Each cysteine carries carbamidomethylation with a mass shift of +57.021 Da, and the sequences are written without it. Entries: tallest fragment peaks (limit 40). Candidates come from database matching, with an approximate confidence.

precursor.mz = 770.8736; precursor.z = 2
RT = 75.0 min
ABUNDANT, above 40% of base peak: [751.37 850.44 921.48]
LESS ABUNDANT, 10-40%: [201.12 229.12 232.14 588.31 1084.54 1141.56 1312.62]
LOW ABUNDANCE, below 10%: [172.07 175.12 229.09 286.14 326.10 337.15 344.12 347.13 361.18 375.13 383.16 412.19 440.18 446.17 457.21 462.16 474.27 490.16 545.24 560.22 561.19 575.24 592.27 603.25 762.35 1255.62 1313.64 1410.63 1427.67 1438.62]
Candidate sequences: {"LDGNGYAVYNLEGR": 0.99}
Mods: none
Formula: C67H101N19O23
Theoretical neutral mass: 1539.7318 Da
Mass error: +0.6 ppm
Protein: Laminin subunit alpha (RvY_12864-1, A0A1D1VTH3)
Location: 2883-2896
Protein's organism: Ramazzottius varieornatus
Neutral mass: 1539.733 Da
Ion assignments: [(921.48, "y8"), (751.37, "y6"), (850.44, "y7"), (1141.56, "y10"), (1084.54, "y9"), (588.31, "y5"), (229.12, "b2"), (1312.62, "y12"), (232.14, "y2"), (201.12, "a2"), (361.18, "y3"), (1427.67, "y13"), (474.27, "y4"), (1255.62, "y11"), (440.18, "b5-NH3"), (286.14, "b3"), (344.12, "internal DGNG"), (457.21, "b5"), (1410.63, "y13-NH3"), (172.07, "internal GN"), (175.12, "y1"), (603.25, "b6-NH3"), (762.35, "precursor-NH3++"), (383.16, "b4-NH3"), (229.09, "internal GNG")]

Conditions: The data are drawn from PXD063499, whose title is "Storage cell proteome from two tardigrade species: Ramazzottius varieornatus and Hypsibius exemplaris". The study's record names Ramazzottius varieornatus and Hypsibius exemplaris. The sample: material: storage cells; treatment: starved 48 h. The digest was prepared with trypsin. Instrument: Orbitrap Exploris 480 (fragmentation by HCD).